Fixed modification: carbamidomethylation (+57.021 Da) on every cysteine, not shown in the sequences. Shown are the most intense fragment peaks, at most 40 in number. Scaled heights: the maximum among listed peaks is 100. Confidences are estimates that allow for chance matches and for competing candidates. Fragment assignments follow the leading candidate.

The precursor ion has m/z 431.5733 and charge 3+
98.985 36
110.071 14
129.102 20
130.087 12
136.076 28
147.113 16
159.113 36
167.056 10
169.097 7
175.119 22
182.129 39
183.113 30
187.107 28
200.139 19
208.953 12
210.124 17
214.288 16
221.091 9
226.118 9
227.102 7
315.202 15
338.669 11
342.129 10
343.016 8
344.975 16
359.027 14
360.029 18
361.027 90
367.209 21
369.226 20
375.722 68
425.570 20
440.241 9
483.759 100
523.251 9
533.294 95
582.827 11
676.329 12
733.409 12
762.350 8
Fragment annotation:
175.119 y1
369.226 y3
375.722 y6++
440.241 y7++
483.759 y8++
533.294 y9++
582.827 y10++
733.409 y6-NH3
367.209 y6-NH3++
210.124 b2-H2O
200.139 a2
425.570 prec-H2O+++
159.113 internal VS-CO
169.097 internal VS-H2O
187.107 internal VS
226.118 internal PQ
227.102 internal EP
Sequences that fit:
1) QVVSEPQRPPR	99%
PTMs: none
Chemical formula: C55H93N19O17
Monoisotopic mass: 1291.6997 Da
Bond coverage: 7 of 10
From protein: Isoform 3 of Transmembrane protein 237 (Tmem237, Q3V0J1-3)
Observed mass: 1291.698 Da
Residues whose order the peaks leave open: P6-R8

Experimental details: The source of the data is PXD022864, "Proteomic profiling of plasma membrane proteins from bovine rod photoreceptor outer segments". The study's record names Bos taurus and Mus musculus. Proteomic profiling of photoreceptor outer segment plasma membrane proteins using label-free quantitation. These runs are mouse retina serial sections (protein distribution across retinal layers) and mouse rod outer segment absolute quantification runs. Sample conditions: material: retina serial section; section number: 1. The sample was digested using trypsin. Peptides were fragmented with HCD and the spectra were recorded on Q Exactive HF.